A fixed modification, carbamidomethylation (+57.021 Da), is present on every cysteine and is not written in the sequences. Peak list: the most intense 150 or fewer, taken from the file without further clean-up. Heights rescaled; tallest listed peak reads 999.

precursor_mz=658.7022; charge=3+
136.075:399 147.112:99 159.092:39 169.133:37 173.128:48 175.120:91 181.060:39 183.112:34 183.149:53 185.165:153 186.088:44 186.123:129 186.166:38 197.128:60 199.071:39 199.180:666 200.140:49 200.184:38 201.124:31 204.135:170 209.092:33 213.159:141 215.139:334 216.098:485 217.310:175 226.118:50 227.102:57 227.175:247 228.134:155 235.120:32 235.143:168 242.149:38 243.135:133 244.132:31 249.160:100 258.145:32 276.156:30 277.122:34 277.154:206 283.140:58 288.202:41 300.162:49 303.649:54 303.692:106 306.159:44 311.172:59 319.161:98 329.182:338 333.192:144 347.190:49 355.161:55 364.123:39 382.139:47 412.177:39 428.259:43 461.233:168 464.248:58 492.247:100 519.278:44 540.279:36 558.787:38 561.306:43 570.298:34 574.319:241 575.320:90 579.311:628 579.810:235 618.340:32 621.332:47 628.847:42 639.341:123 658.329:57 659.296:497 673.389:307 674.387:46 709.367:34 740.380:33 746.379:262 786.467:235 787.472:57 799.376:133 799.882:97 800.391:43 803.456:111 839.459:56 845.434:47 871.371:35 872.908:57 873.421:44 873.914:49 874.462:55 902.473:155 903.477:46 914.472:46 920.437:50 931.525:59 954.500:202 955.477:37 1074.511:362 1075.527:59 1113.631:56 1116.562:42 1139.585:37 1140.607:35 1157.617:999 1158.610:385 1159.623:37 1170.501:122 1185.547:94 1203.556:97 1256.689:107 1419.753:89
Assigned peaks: y1 +K 147.112, y2 +G 204.135, y3 +D 319.161, y5 +TV 519.278, y6 +V 618.340, y8 +GK 803.456, y9 +Q 931.525, y11 +PE 1157.617, y11(2+) 579.311, y12 +V 1256.689, y12(2+) 628.847, y13 +Y 1419.753, y16(2+) +SQI 874.462, b2 +II 227.175, y11-17 1140.607, y11-18(2+) 570.298, a2 199.180, internal ISQ-18 311.172, internal ISQ 329.182, internal PEQ 355.161, internal SQIY 492.247, internal PEQGK 540.279, imm. Y 136.075, a2 M+1 200.184, y11(2+) M+1 579.810, y11 M+1 1158.610, y11 M+2 1159.623
Suggested sequence: IISQIYVPEQGKVTVDGK [99%]
Bonds covered: 11 of 17
Taxon: Streptococcus mutans
Measured neutral mass: 1973.085 Da
Residues whose order the peaks leave open: S3-I5, P8-E9, G11-K12, T14-V15
Likely also present: GKNKPTFTPHTDTGDFVIVINAEK [z=4] - b2 186.123, y2 276.156, y3 347.190, b4 428.259, y4 461.233, y5 574.319, y6 673.389, y7 786.467

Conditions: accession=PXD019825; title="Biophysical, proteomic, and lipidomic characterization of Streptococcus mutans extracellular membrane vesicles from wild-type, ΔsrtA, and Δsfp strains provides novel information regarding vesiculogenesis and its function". Sample from Streptococcus mutans serotype C. Conditions of this sample: material: cytoplasmic membrane; medium: Terleckyj defined medium; genotype: wild type. Proteins were digested with trypsin. The instrument used was Q Exactive HF.